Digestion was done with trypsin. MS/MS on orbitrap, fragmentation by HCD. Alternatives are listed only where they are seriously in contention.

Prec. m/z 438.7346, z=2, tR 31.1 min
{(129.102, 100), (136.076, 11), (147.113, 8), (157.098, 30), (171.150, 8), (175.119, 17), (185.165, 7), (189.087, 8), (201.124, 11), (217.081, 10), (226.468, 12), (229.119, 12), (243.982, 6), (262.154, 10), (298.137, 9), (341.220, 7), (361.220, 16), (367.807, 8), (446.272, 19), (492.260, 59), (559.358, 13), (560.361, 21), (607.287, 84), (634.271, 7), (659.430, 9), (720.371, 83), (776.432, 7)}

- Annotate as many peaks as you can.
  - a_2, 129.102
- b_2, 157.098
- y_1, 175.119
- int LD-28, 201.124
- int LD, 229.119
- y_2, 262.154
- y_3, 361.220
- y_4, 492.260
- y_5, 607.287
- y_6, 720.371

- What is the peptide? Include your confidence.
  GVLDMVSR
Est. probability: 99%

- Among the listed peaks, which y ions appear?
  y1, y2, y3, y4, y5 and y6.

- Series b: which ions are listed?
  b2.